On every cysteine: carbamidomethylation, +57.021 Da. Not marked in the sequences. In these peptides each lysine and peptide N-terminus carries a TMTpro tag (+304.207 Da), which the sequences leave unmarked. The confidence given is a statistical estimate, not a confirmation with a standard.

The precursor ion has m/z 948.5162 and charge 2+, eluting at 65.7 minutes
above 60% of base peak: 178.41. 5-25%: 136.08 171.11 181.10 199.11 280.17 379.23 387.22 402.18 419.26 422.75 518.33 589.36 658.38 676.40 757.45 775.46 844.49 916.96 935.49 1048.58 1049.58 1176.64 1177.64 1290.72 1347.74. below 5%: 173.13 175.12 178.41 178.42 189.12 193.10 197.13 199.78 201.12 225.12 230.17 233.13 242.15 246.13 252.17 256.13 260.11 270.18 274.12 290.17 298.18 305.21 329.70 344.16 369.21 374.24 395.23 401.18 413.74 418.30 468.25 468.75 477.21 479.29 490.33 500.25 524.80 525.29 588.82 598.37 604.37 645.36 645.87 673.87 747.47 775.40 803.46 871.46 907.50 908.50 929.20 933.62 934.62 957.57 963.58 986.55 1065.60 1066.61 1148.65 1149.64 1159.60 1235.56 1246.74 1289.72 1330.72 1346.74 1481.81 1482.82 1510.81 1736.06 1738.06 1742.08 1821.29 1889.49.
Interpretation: NVASVCLQIGYPTVA 99%
Monoisotopic mass: 1895.0147 Da
Matched intensity: 43%
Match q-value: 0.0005
Protein match: Large ribosomal subunit protein uL10 (RPLP0, P05388)
Taxon: Homo sapiens
Neutral mass: 1895.018 Da
Cleavage: one end was not made by the enzyme
Residues the ladder does not order: V14-A15
Peak annotations: {"immonium Y": 136.08, "y2-H2O": 171.11, "y2": 189.12, "int. PTV-H2O": 280.17, "y3": 290.17, "int. PTV": 298.18, "whole tag": 305.21, "y4-H2O": 369.21, "y4": 387.22, "int. CLQ": 402.18, "b1": 419.26, "a2": 490.33, "b2": 518.33, "b3": 589.36, "b4-H2O": 658.38, "b4": 676.40, "a5": 747.47, "b5-H2O": 757.45, "b5": 775.46, "a6": 907.50, "b6": 935.49, "b7": 1048.58, "b7 isotope": 1049.58, "a8": 1148.65, "b8-NH3": 1159.60, "b8": 1176.64, "b8 isotope": 1177.64, "b9": 1289.72, "b10": 1346.74}

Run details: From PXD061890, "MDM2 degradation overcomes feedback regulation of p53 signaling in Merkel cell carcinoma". The sample material stems from Homo sapiens. Proteolysis was carried out with trypsin. MS/MS on Orbitrap Fusion Lumos, fragmentation by HCD.